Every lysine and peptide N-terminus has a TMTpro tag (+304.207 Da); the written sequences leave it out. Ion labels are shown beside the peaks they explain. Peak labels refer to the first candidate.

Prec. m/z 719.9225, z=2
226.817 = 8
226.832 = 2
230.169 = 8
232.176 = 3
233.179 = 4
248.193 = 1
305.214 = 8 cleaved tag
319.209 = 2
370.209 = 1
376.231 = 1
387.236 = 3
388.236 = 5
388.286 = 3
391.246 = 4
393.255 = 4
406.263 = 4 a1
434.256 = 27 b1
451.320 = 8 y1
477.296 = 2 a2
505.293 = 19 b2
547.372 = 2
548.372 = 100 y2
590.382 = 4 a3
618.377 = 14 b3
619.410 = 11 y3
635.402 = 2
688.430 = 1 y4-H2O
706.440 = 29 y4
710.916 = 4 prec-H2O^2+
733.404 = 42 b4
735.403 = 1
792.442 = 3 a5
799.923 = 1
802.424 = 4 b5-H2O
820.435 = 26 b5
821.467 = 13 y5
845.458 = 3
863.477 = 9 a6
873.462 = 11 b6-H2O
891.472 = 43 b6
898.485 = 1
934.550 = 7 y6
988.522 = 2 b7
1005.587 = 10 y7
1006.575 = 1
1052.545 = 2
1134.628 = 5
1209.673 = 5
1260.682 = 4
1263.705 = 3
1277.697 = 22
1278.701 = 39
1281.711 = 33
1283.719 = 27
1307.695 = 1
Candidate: EALDSAPK (0.99)
Modifications: only the fixed ones
Formula: C51[13C]14H109N11[15N]4O20
Calculated monoisotopic mass: 1437.8324 Da
Error: -1.4 ppm
Share of listed intensity explained: 67%
Bond coverage: 7 of 7
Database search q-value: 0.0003
Source protein: Delta-aminolevulinic acid dehydratase (hemB, Q6MHU2)
Residues: 219-226
Residues whose order the peaks leave open: none

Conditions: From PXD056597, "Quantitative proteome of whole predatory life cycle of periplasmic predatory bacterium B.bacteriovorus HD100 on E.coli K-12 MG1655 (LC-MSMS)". Species: Bdellovibrio bacteriovorus HD100. Sample details: strain: HD100 and K-12 MG1655; material: cell pellet; genotype: wild type; medium: Ca/HEPES buffer. Proteolytic enzyme: trypsin. The experiment used Orbitrap Fusion Lumos as its mass spectrometer.